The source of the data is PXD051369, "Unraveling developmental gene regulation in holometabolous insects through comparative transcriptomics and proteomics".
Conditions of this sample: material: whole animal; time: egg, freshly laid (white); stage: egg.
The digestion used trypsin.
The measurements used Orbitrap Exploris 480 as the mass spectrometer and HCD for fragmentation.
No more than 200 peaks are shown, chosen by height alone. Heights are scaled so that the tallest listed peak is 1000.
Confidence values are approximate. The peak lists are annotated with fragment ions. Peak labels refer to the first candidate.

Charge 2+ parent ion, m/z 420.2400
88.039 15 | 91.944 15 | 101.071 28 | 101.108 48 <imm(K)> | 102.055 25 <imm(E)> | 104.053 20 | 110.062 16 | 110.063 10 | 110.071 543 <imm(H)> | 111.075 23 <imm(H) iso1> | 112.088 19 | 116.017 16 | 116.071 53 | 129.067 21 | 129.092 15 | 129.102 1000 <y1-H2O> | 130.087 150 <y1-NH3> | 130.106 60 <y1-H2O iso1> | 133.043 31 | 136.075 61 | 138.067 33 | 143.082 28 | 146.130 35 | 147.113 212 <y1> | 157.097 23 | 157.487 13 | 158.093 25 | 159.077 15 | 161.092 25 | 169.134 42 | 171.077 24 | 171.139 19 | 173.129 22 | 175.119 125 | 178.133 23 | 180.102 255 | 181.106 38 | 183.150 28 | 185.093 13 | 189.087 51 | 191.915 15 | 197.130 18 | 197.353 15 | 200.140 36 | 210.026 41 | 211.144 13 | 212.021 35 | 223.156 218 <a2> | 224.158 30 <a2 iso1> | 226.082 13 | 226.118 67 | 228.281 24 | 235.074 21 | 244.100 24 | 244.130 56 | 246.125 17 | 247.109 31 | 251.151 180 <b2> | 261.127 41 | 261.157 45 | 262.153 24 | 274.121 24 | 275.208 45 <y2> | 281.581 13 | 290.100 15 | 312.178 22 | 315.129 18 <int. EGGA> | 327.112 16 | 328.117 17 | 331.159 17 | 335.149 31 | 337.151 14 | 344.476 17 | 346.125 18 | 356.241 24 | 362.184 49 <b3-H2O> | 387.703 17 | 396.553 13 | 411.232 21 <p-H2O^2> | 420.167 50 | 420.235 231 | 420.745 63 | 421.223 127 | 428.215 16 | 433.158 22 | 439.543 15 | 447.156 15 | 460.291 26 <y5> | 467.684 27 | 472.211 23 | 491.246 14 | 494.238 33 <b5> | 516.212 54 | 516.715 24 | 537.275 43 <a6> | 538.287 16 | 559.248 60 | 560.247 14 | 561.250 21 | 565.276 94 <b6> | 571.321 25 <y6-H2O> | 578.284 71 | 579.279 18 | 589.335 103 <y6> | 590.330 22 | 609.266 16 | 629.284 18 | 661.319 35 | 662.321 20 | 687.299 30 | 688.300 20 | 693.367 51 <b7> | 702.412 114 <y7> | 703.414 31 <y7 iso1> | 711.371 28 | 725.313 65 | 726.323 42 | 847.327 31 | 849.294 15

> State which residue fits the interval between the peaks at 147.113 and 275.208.
Observed 128.095, residue mass 128.095, matched to lysine (K).

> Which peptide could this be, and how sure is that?
1) HLEGGAKK	99%

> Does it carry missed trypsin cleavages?
The enzyme failed to cut after K7, giving a count of 1.